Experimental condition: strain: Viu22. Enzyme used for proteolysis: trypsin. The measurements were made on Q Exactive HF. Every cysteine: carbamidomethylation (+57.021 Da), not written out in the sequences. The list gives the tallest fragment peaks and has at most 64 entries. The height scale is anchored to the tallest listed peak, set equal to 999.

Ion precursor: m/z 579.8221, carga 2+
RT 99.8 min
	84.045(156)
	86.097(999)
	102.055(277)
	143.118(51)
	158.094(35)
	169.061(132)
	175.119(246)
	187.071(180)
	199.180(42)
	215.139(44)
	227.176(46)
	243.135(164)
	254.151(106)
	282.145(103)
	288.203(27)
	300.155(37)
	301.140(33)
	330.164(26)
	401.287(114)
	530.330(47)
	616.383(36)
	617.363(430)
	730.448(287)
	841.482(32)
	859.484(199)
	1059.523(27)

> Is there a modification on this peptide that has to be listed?
No reportable modification.

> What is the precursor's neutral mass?
1157.630 Da, found by subtracting 1.00728 from the m/z and multiplying the difference by 2.

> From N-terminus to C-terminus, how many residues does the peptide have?
Residues: 10.

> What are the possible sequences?
EGLELSELLR [firm, 99%]

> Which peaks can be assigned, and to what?
| m/z | ion |
|---|---|
| 86.097 | Imm-L/I |
| 617.363 | y5 |
| 730.448 | y6 |
| 102.055 | a1 |
| 175.119 | y1 |
| 859.484 | y7 |
| 187.071 | b2 |
| 243.135 | internal-LE |
| 84.045 | Imm-E-H2O |
| 169.061 | b2-H2O |
| 401.287 | y3 |
| 282.145 | b3-H2O |
| 530.330 | y4 |
| 227.176 | internal-LL |
| 215.139 | internal-LE-CO |
| 199.180 | internal-LL-CO |
| 300.155 | b3 |
| 158.094 | y1-NH3 |
| 841.482 | y7-H2O |
| 288.203 | y2 |
| 330.164 | internal-ELS |

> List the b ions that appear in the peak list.
b2 and b3.

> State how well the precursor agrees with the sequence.
Theoretical m/z = 579.8219, thus error = +0.4 ppm.

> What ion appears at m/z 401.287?
Ion: y3. m/z: 401.287. Corresponds to the last 3 residues (LLR), charge 1+.

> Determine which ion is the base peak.
The signal at m/z 86.097 corresponds to Imm-L/I, namely the immonium ion of leucine or isoleucine.